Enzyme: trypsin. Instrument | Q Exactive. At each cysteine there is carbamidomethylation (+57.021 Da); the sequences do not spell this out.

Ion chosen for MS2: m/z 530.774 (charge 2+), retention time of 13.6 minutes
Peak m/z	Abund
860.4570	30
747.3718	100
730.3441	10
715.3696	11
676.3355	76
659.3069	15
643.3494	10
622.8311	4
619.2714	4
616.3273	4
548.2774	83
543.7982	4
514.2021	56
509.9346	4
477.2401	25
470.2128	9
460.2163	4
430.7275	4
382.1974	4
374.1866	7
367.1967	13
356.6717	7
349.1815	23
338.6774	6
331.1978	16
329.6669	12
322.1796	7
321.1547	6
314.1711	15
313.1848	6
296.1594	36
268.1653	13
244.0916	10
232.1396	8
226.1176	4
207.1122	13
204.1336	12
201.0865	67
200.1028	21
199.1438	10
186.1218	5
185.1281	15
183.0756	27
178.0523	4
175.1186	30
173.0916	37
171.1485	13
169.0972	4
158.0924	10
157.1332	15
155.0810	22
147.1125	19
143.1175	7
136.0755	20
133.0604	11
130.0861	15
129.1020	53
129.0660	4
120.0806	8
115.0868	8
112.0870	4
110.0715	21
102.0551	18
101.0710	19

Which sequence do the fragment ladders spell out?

Precursor: m/z 530.774; charge: 2+; neutral mass: 1059.533 Da.

y ions in order from the C-terminus, measured from water plus a proton (19.018):
y1 175.1186: +156.1008 = R
y3 349.1815: +174.0629 = a mass that would fit S + S
y4 477.2401: +128.0586 = Q
y5 548.2774: +71.0373 = A
y6 676.3355: +128.0581 = Q
y7 747.3718: +71.0363 = A
y8 860.4570: +113.0852 = L/I
End of the y ladder to MH+: 200.08 = perhaps A + E (order unknown)

From the N-terminus, the b series, with one proton (1.007) as its origin:
b2 201.0865: +200.0792 = perhaps A + E (order unknown)
b3 314.1711: +113.0846 = L/I

Together the steps give {200.0792}LAQAQ{174.0629}R, with each open stretch written as its mass. Leu and Ile weigh the same, so both are written L.

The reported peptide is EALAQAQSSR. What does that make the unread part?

200.0792 = EA (calculated 200.080)
174.0629 = SS (calculated 174.064)
Its calculated mass is 1059.531 Da, and the precursor gives 1059.533.

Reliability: near certain, 99%
Peak labels: 101.0710 = immonium Q, 102.0551 = a1, 112.0870 = immonium R-NH3, 157.1332 = int. AL-CO, 158.0924 = y1-NH3, 173.0916 = a2, 175.1186 = y1, 183.0756 = b2-H2O, 185.1281 = int. AL, 200.1028 = int. AQ, 201.0865 = b2, 296.1594 = b3-H2O, 313.1848 = int. LAQ, 314.1711 = b3, 329.6669 = y6-H2O++, 349.1815 = y3, 367.1967 = b4-H2O, 374.1866 = y7++, 430.7275 = y8++, 460.2163 = y4-NH3, 477.2401 = y4, 548.2774 = y5, 659.3069 = y6-NH3, 676.3355 = y6, 730.3441 = y7-NH3, 747.3718 = y7, 860.4570 = y8